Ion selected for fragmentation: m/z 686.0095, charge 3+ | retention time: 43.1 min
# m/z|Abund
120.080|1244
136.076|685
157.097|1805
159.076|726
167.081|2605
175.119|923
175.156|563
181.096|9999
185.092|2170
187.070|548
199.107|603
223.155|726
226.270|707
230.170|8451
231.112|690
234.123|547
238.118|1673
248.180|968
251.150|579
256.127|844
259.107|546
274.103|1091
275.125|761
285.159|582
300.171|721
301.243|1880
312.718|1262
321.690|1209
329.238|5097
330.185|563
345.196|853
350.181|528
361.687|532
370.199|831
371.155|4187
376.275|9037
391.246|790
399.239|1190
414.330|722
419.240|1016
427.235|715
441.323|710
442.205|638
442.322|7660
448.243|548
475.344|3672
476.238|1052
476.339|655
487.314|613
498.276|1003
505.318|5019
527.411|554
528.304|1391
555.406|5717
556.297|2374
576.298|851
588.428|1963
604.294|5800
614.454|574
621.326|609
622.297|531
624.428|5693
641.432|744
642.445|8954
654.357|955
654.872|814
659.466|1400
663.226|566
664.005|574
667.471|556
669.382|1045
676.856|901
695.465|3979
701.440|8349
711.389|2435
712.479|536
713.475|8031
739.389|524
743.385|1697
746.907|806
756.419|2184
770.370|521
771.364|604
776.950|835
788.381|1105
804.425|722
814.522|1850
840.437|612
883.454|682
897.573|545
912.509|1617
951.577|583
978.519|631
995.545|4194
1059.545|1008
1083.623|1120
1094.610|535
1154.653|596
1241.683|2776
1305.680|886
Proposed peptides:
* [+229.1629]-DMQPSM[+15.9949]ESDMALVK[+229.1629] (confidence 55%)
* [+229.1629]-DMQPSMESDM[+15.9949]ALVK[+229.1629] (confidence 40%)
Protein: Microtubule-associated protein 4 (MAP4, P27816); Organism: Homo sapiens
Interpreted peaks for the leading candidate:
230.17: tag ion
345.20: b1
376.28: y1
448.24: a2
475.34: y2
476.24: b2
576.30: a3
588.43: y3
604.29: b3
642.45: y4-NH3
659.47: y4
770.37: b5-H2O
788.38: b5

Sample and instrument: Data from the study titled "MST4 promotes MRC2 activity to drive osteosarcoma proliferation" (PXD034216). The sample is from Homo sapiens. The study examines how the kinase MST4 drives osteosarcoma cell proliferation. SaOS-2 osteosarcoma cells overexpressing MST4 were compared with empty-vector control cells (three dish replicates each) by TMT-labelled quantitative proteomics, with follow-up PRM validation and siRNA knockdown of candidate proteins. Conditions of this sample: strain: SaOS-2; material: osteosarcoma cells; tmt mix: MST4 overexpression and empty vector control, three replicates each. Proteolysis was carried out with trypsin. Fragment spectra were generated by HCD and measured on Orbitrap Fusion.